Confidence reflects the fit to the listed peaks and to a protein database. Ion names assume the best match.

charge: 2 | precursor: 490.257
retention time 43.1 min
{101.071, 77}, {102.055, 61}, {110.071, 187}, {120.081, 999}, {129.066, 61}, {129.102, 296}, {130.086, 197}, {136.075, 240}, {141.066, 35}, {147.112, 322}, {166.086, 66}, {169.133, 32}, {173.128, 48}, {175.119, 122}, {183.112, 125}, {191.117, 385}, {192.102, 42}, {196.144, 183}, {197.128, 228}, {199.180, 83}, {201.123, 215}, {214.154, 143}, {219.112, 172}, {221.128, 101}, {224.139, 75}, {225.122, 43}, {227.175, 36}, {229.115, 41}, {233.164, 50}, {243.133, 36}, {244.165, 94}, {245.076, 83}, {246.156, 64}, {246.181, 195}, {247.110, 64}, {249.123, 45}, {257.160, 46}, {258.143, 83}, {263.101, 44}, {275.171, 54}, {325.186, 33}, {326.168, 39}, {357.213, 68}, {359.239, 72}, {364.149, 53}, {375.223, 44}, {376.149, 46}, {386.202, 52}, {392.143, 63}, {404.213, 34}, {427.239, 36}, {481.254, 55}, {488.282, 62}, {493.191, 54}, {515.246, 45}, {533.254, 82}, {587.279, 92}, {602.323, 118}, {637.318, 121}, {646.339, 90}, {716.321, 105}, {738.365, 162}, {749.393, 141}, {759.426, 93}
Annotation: a1 101.071 | E immonium 102.055 | F immonium 120.081 | y1-H2O 129.102 | y1-NH3 130.086 | y1 147.112 | a2 214.154 | b2-H2O 224.139 | b2-NH3 225.122 | y2 246.181 | b3-H2O 325.186 | b3-NH3 326.168 | y3-H2O 357.213 | internal TFD 364.149 | y3 375.223 | internal FDE 392.143 | precursor-H2O++ 481.254 | internal TFDE 493.191 | b5-H2O 587.279 | y5 637.318 | b6-H2O 716.321 | y6 738.365
Assignment: QLTFDEVK (99%)
Bond coverage: 5 of 7
Protein: Double parked, isoform A (dup, Q7JVY2)
Protein's organism: Drosophila melanogaster
Observed mass: 978.499 Da

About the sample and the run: Species of origin: Drosophila melanogaster. The peptides come from proteins digested with trypsin. Precursors were fragmented using HCD; instrument: Q Exactive.